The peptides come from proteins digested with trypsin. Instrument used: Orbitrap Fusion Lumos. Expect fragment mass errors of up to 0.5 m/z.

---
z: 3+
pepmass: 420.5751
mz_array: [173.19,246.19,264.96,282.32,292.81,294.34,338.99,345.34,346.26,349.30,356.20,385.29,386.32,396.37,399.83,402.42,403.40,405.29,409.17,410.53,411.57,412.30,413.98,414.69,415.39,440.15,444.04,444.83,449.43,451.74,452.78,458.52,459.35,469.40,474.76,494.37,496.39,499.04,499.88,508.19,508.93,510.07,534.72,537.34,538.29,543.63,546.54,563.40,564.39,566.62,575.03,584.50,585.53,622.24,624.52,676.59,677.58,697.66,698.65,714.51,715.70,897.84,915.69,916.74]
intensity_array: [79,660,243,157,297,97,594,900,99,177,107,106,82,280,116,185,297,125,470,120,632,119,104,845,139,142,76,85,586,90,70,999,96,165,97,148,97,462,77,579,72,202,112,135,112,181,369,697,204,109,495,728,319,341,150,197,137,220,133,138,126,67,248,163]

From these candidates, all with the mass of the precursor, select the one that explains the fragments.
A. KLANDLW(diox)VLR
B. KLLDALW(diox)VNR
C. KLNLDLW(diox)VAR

C, peptide KLNLDLW(diox)VAR.

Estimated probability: 90%
Peak assignments:
y3^2	173.19
y2	246.19
y4^2	282.32
b5^2	292.81
y5^2	338.99
y3	345.34
b6^2	349.30
b3	356.20
y6^2	396.37
prec-18^3	414.69
y7-18^2	444.04
b7-18^2	449.43
b7^2	458.52
b4	469.40
b8-18^2	499.04
b8^2	508.19
y8^2	510.07
b9^2	543.63
y4	563.40
y4 iso1	564.39
y9^2	566.62
b5	584.50
b5 iso1	585.53
y5	676.59
b6	697.66
b7	915.69
b7 iso1	916.74